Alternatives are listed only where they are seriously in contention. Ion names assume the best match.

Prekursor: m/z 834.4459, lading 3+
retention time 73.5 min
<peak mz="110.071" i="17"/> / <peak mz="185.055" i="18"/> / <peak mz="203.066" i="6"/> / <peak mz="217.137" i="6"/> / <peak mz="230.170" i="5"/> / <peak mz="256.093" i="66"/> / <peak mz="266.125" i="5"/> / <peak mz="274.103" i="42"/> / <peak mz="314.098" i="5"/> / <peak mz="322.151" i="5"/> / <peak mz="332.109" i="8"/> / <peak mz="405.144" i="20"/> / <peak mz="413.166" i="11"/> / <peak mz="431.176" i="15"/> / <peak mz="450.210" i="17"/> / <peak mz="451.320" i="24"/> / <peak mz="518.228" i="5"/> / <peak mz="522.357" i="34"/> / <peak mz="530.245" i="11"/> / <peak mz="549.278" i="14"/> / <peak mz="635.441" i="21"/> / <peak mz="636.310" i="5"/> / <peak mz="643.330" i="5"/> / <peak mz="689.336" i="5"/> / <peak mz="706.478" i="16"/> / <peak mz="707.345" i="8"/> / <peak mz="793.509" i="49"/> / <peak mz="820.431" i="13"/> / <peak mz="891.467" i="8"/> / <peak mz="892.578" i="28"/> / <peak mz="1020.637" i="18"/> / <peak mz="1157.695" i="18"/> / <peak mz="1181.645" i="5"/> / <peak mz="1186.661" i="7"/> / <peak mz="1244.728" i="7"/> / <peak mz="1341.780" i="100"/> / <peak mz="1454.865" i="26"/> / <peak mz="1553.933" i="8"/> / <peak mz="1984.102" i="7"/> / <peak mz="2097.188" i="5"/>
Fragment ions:
y1 451.320
y2 522.357
y3 635.441
y4 706.478
y5 793.509
y6 892.578
y7 1020.637
y8 1157.695
y9 1244.728
y10 1341.780
y11 1454.865
y12 1553.933
y16 1984.102
y17 2097.188
b2 203.066
b3 274.103
b4 405.144
b5 518.228
b2-H2O 185.055
b3-H2O 256.093
HQ internal 266.125
DDT-H2O internal 314.098
PSH internal 322.151
DDT internal 332.109
DDTV internal 431.176
PSHQ internal 450.210
PSHQV internal 549.278
PSHQVS internal 636.310
Imm-H 110.071
Leading candidate: DSAMIDDTVVIPSHQVSALAK[TMTpro] (confident)
Chemical formula: C102[13C]7H182N26[15N]2O36S | Calculated mass: 2500.3168 Da | Bonds covered: 16 of 20 | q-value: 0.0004 | Protein's organism: Rattus norvegicus | Observed mass: 2500.316 Da

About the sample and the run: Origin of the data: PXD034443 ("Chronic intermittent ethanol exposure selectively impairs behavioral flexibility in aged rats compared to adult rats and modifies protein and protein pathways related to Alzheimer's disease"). Species sampled: Rattus norvegicus. Sample conditions: material: hippocampus; time: young adult (8 weeks old at start); tmt mix: ethanol gavage and water gavage rats; fraction: 17. Proteolysis was carried out with trypsin. The instrument in this experiment was Q Exactive HF.